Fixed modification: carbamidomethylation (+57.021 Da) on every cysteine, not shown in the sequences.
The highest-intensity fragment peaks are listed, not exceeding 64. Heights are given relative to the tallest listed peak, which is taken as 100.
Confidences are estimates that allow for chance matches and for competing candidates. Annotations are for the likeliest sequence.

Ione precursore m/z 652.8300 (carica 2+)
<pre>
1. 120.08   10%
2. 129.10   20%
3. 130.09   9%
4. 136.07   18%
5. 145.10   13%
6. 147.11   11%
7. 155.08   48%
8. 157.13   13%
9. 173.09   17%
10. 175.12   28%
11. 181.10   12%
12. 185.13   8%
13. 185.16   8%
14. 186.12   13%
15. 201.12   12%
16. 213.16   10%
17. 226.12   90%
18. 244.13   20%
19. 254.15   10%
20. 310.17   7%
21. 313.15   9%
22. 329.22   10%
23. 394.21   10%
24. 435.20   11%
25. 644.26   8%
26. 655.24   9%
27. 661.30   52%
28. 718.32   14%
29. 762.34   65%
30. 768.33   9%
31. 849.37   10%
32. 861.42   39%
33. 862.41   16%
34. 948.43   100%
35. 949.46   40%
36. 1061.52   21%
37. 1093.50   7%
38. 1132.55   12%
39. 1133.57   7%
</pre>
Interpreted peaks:
  175.12 y1 +R
  435.20 y3 +ME
  661.30 y5 +PE
  762.34 y6 +T
  861.42 y7 +V
  948.43 y8 +S
  1061.52 y9 +L
  1132.55 y10 +A
  173.09 b2 +AT
  244.13 b3 +A
  644.26 y5-17
  155.08 b2-18
  226.12 b3-18
  145.10 a2
  157.13 AL-28 internal
  185.13 AL internal
  201.12 LS internal
Peptide: ATALSVTPEMER, probability 0.99
Molecular formula: C54H93N15O20S
Mass error: +1.0 ppm
Bond coverage: 8 of 11
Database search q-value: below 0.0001
Source protein: Nebulette (Nebl, D4A164)
Protein positions: 725-736
Precursor neutral mass: 1303.645 Da

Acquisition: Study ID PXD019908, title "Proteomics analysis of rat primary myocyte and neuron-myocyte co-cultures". The sample analysed here came from Rattus norvegicus. The study asks how sympathetic neurons affect cardiomyocyte network dynamics and conduction, using neonatal rat cardiomyocyte monocultures and sympathetic stellate neuron–cardiomyocyte co-cultures. Label-free proteomics compared co-cultures with myocyte monocultures. Only the co-culture runs are in this set. Digestion was done with trypsin. Measured on Q Exactive.